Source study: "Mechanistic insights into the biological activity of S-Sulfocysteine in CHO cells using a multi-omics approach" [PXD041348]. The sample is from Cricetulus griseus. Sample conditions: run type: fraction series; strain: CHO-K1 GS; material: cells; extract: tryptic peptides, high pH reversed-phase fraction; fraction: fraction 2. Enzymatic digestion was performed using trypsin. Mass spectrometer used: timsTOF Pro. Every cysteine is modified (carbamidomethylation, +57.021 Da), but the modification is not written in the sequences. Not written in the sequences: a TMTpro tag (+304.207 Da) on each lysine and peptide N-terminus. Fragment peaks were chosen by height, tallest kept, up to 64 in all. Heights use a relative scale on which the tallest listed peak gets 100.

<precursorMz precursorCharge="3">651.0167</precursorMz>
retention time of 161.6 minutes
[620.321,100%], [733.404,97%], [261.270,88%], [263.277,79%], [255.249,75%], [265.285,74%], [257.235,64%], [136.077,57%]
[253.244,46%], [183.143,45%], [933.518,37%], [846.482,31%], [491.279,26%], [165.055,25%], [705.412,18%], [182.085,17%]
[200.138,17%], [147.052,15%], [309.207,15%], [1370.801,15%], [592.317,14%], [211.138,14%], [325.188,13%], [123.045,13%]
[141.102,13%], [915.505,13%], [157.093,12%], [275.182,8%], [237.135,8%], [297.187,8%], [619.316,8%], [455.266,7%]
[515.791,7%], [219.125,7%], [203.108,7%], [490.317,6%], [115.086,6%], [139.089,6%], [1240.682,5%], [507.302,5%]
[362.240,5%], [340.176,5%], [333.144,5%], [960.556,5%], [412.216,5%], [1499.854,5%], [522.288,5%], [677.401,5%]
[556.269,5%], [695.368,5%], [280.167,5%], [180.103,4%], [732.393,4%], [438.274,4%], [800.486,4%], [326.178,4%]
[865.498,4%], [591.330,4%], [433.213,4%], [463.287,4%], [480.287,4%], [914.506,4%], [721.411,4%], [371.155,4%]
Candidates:
1. GEELLSPLNLEQAAY | 0.99
Elemental formula: C81[13C]7H140N18[15N]2O29
Precursor mass error: +0.6 ppm
Share of listed intensity explained: 37%
Order not fixed by the main ion series: P7-L10, Q12-Y15
Fragment ions: 362.240 is b1, 491.279 is b2, 620.321 is b3, 733.404 is b4, 846.482 is b5, 933.518 is b6, 1370.801 is b10, 1499.854 is b11, 915.505 is b6-18, 1240.682 is b9-17, 463.287 is a2, 592.317 is a3, 705.412 is a4, 325.188 is PLN internal, 412.216 is SPLN internal, 438.274 is PLNL internal, 695.368 is PLNLEQ internal, 136.077 is imm. Y